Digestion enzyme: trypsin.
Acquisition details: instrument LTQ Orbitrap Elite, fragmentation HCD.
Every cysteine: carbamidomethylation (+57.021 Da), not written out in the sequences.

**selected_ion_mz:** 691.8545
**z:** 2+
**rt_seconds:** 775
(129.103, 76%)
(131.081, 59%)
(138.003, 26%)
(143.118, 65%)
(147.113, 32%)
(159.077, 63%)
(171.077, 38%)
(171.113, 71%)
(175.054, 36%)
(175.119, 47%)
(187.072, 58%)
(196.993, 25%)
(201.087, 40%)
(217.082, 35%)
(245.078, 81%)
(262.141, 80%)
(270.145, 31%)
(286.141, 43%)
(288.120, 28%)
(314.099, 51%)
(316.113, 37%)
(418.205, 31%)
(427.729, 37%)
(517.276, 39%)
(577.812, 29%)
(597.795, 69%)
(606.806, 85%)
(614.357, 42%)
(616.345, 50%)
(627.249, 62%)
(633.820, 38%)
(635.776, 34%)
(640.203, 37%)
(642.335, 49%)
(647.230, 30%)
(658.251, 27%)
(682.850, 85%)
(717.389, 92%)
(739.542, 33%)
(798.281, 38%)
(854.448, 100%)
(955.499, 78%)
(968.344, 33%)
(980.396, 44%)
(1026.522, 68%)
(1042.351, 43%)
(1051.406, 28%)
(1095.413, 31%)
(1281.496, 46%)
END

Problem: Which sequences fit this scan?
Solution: VAEQTHTVVQDR (99%)

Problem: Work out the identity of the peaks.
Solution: 175.12: y1, 418.21: y3, 517.28: y4, 616.35: y5, 717.39: y6, 854.45: y7, 427.73: y7²⁺, 955.50: y8, 606.81: y10²⁺, 171.11: b2, 597.80: y10-H2O²⁺, 143.12: a2, 682.85: parent-H2O²⁺

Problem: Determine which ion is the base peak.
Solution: m/z 854.448, ion y7, the last 7 residues (HTVVQDR), charge 1+.

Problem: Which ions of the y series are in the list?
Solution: y1, y3, y4, y5, y6, y7, y8 and y10.

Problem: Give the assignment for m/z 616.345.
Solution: m/z 616.345 = y5; the last 5 residues (VVQDR), charge 1+.

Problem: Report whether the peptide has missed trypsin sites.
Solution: No site was missed.